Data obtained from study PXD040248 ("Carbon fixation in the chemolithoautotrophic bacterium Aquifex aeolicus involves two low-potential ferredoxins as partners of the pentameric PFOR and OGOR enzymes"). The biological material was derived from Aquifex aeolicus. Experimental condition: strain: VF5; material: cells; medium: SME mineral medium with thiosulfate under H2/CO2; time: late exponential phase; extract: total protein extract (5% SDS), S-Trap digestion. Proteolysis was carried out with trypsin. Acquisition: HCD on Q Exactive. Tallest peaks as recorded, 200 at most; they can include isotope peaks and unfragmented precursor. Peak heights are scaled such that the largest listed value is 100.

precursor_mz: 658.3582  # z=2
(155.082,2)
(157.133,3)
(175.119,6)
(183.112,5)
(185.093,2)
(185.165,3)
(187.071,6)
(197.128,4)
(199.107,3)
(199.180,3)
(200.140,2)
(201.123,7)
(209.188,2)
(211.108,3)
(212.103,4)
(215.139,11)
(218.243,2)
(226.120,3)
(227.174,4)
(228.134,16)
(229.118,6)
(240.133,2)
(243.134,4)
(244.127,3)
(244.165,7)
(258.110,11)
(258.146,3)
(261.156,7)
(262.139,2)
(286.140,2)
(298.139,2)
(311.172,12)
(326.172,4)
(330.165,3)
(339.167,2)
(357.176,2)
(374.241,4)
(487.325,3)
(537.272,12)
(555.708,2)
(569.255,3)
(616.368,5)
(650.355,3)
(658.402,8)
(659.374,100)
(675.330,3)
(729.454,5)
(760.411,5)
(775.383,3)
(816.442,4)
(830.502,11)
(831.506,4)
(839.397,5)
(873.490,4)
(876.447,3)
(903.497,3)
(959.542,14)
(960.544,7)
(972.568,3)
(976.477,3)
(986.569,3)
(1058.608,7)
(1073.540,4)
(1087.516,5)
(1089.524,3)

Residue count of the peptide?
It has 12 residues.

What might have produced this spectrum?
EGAVETLELLNK
Conf.: very strong
Lower-ranked matches: nothing close

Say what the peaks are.
| m/z | ion |
|---|---|
| 187.071 | b2 |
| 228.134 | int GAV |
| 244.127 | y2-NH3 |
| 258.110 | b3 |
| 261.156 | y2 |
| 330.165 | int VET |
| 339.167 | b4-H2O |
| 357.176 | b4 |
| 374.241 | y3 |
| 487.325 | y4 |
| 569.255 | b6-H2O |
| 616.368 | y5 |
| 729.454 | y6 |
| 830.502 | y7 |
| 831.506 | y7 13C |
| 959.542 | y8 |
| 960.544 | y8 13C |
| 1058.608 | y9 |

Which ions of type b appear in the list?
b2, b3 and b4.

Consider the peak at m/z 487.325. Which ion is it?
The signal at m/z 487.325 corresponds to y4, namely the last 4 residues (LLNK), charge 1+.